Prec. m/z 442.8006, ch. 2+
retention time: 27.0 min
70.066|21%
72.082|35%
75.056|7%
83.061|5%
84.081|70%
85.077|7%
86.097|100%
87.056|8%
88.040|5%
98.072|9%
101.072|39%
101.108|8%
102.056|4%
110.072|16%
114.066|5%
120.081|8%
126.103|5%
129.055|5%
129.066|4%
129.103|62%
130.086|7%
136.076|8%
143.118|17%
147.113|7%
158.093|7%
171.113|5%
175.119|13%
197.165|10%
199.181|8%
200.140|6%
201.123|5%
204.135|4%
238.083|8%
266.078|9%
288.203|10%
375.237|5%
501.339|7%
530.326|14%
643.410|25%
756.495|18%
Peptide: KLILELR
Confidence: 99%
Molecular formula: C41H77N11O10
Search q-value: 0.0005
From protein: Holliday junction branch migration complex subunit RuvA (ruvA, B0M9Q8)
Peak identities: 175.119 y1, 288.203 y2, 530.326 y4, 643.410 y5, 756.495 y6, 158.093 y1-NH3, 101.108 a1, 84.081 imm(K-NH3), 86.097 imm(L/I), 102.056 imm(E)

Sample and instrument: The study covers Anaerostipes caccae and Pseudoramibacter alactolyticus. Experimental condition: material: cells; time: mid-exponential phase. The protease used was trypsin. The fragmentation method was HCD, and the measurements were made on Q Exactive.